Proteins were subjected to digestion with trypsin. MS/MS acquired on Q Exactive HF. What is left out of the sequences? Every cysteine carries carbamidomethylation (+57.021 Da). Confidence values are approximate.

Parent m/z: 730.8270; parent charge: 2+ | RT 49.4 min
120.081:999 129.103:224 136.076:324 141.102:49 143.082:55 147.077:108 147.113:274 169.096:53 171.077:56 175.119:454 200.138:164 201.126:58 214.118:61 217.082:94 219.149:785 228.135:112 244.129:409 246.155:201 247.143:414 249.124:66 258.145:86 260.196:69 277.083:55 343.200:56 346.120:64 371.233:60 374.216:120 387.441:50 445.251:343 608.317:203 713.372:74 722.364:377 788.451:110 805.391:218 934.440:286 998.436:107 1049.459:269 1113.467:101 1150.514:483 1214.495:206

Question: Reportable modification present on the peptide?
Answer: Yes, the peptide bears oxidation on M6.

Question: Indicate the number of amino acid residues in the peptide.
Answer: The peptide has 12 residues.

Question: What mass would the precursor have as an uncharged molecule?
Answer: Mass (neutral) 1459.639 Da, computed as (m/z − 1.00728) × 2.

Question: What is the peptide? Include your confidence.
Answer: VFTDEM[Oxidation]NYAQAR
Posterior probability: 99%

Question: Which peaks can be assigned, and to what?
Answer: 175.12 is y1; 246.16 is y2; 374.22 is y3; 445.25 is y4; 608.32 is y5; 722.36 is y6; 998.44 is y8; 1113.47 is y9; 1214.50 is y10; 247.14 is b2; 805.39 is y7-64; 934.44 is y8-64; 1049.46 is y9-64; 1150.51 is y10-64; 219.15 is a2; 217.08 is internal-TD; 249.12 is internal-FT; 277.08 is internal-EM[Oxidation]; 346.12 is internal-TDE; 120.08 is imm. F; 136.08 is imm. Y